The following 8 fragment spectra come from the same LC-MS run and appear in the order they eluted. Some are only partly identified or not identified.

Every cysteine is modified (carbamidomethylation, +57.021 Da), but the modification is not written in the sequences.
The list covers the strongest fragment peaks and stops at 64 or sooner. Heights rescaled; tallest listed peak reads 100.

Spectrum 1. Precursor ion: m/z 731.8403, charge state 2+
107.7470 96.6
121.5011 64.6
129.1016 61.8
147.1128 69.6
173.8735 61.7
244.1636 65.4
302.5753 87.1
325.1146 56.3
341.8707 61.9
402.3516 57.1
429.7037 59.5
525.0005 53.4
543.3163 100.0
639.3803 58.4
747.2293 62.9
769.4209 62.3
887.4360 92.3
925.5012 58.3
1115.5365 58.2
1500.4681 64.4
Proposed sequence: ESMDIDQTPTTPK
Confidence: probable
Ions assigned:
- y1, 147.11
- y2, 244.16
- y5, 543.32
- y8, 887.44
- y10, 1115.54
- y1-H2O, 129.10

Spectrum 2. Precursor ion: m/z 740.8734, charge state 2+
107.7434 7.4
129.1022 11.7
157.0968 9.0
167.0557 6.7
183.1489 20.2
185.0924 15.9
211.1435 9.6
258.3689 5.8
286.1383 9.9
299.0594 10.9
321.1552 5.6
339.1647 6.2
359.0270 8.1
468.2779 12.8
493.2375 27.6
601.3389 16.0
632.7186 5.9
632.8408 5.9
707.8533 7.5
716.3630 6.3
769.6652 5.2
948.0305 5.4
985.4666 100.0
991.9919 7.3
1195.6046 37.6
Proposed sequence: SPTPIPGDDGQQLR
Confidence: probable
Ions assigned:
- y5, 601.34
- y6, 716.36
- y9, 985.47
- y9 2+, 493.24
- y11, 1195.60
- b2, 185.09
- b3, 286.14
- a2, 157.10
- int PI-CO, 183.15
- int PI, 211.14

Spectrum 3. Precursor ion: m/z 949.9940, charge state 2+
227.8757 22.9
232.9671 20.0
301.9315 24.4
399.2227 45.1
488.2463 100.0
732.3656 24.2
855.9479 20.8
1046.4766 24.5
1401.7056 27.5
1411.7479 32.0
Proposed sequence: LVDAVLNKNESLDPESR
Confidence: probable
Ions assigned:
- y4, 488.25
- y9, 1046.48
- y12, 1401.71
- b4, 399.22
- b13, 1411.75

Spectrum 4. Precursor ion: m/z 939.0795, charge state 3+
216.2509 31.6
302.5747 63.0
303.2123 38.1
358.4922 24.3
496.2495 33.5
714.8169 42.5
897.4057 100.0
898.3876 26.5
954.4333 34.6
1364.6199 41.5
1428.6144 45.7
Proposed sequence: GSTHIQSADPYETPDFDAGFM(+15.99)NDKR
Confidence: possible
Ions assigned:
- y2, 303.21
- y8, 954.43
- y12, 1428.61
- y12 2+, 714.82
- b5, 496.25
- b9, 897.41
- y12-CH4SO, 1364.62

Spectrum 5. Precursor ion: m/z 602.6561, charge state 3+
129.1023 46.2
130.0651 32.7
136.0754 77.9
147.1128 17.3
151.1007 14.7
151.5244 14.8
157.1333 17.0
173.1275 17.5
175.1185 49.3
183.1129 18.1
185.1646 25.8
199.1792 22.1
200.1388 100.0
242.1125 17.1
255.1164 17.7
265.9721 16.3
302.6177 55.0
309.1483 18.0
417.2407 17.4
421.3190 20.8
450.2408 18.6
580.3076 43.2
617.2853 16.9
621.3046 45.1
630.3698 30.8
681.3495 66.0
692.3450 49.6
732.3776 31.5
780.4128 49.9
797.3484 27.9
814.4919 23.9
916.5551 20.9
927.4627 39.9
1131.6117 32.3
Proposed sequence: LLQNHSSFVVTYLER
Confidence: probable
Ions assigned:
- y1, 175.12
- y3, 417.24
- y4, 580.31
- y5, 681.35
- b7, 780.41
- b8, 927.46
- a2, 199.18
- immonium Y, 136.08

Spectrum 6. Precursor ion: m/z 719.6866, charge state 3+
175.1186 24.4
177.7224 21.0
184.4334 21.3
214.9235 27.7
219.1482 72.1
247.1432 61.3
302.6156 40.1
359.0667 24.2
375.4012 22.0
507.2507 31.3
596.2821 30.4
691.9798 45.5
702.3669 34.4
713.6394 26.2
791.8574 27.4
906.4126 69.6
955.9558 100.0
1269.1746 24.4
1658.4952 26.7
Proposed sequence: FVVGTAYLDDETEESIRGR
Confidence: probable
Ions assigned:
- y1, 175.12
- y10 2+, 596.28
- y16 2+, 906.41
- y17 2+, 955.96
- b2, 247.14
- a2, 219.15

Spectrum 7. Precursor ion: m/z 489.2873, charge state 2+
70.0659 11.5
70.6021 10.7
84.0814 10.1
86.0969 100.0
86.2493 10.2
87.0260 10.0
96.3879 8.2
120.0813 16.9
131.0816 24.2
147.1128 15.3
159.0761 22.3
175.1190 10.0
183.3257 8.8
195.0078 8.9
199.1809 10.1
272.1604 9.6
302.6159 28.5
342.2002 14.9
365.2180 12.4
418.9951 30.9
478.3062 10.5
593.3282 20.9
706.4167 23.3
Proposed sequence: SAILDIFAK
Confidence: confident
Ions assigned:
- y1, 147.11
- y3, 365.22
- y4, 478.31
- y5, 593.33
- y6, 706.42
- b2, 159.08
- b3, 272.16
- a2, 131.08
- int ILD, 342.20
- immonium K-NH3, 84.08
- immonium L/I, 86.10
- immonium F, 120.08

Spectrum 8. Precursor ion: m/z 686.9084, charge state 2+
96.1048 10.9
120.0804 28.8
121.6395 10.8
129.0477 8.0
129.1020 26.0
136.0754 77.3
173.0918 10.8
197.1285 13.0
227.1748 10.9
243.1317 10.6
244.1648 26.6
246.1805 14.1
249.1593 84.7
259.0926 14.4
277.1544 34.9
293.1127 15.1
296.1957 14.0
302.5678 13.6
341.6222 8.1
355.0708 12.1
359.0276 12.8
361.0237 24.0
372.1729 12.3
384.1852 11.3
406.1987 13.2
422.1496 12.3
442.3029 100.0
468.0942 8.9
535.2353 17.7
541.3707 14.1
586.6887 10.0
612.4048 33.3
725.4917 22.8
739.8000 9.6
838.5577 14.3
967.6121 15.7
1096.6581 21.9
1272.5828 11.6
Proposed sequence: IYEELLAVPVVK
Confidence: confident
Ions assigned:
- y2, 246.18
- y4, 442.30
- y5, 541.37
- y6, 612.40
- y7, 725.49
- y9, 967.61
- y10, 1096.66
- b2, 277.15
- b3, 406.20
- b4, 535.24
- y1-H2O, 129.10
- a2, 249.16
- int VP, 197.13
- int LL, 227.17
- int EL, 243.13
- int EE, 259.09
- int YE, 293.11
- int VPV, 296.20
- int EEL, 372.17
- immonium Y, 136.08

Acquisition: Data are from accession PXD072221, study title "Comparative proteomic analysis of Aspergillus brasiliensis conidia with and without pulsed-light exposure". The sample comes from Aspergillus brasiliensis CBS 101740. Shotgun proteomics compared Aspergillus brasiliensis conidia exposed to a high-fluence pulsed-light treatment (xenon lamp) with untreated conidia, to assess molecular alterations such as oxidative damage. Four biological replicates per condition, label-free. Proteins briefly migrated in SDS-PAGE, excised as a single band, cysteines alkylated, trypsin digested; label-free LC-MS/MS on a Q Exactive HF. Digestion was done with trypsin. Recorded on Q Exactive HF.